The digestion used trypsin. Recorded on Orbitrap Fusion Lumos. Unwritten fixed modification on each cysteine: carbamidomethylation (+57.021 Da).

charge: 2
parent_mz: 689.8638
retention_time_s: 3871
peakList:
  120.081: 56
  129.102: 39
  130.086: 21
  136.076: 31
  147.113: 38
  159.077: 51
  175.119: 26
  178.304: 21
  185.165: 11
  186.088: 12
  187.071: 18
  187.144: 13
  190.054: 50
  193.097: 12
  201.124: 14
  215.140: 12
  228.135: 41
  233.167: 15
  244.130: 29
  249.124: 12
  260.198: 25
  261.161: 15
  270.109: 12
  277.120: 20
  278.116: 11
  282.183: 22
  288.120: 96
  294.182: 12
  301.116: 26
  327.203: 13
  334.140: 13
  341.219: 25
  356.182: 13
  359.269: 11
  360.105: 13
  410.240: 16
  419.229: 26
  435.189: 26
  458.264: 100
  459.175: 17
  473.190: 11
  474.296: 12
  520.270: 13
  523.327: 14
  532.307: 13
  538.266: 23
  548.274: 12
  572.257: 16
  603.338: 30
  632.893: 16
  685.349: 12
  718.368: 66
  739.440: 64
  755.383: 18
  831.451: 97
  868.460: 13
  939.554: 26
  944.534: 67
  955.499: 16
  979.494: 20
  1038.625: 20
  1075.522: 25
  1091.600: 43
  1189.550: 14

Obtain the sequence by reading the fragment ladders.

A precursor at m/z 689.8638 with charge 2+ means a neutral mass of 1377.713 Da.

y series, C-terminal residue first, counted from water plus a proton (19.018):
y1 147.113: +128.095 = K
y2 260.198: +113.085 = L/I
y3 359.269: +99.071 = V
y4 474.296: +115.027 = D
y5 603.338: +129.042 = E
y6 718.368: +115.030 = D
y7 831.451: +113.083 = L/I
y8 944.534: +113.083 = L/I
y9 1091.600: +147.066 = F
Delta (MH+ - last y): 287.12 = a gap, perhaps T + W

b ions: N-terminus first, starting mass one proton (1.007):
b2 159.077: +158.070 = a gap, perhaps A + S, or G + T
b3 288.120: +129.043 = E
b4 435.189: +147.069 = F
b5 548.274: +113.085 = L/I

Putting the steps together: (158.070 Da)EFLLDEDVLK. This is not a full sequence. Any L could be I.

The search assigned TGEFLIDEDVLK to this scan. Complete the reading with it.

158.070 = TG (calculated 158.069)
The peptide's calculated mass is 1377.703 Da.

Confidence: 99%
Annotation: {"831.451": "y7", "288.120": "b3", "944.534": "y8", "718.368": "y6", "120.081": "F immonium", "159.077": "b2", "1091.600": "y9", "129.102": "y1-H2O", "147.113": "y1", "603.338": "y5", "435.189": "b4", "260.198": "y2", "130.086": "y1-NH3", "459.175": "internal DEDV", "334.140": "internal GEF", "360.105": "internal DED", "548.274": "b5", "270.109": "b3-H2O", "474.296": "y4", "473.190": "internal IDED", "359.269": "y3"}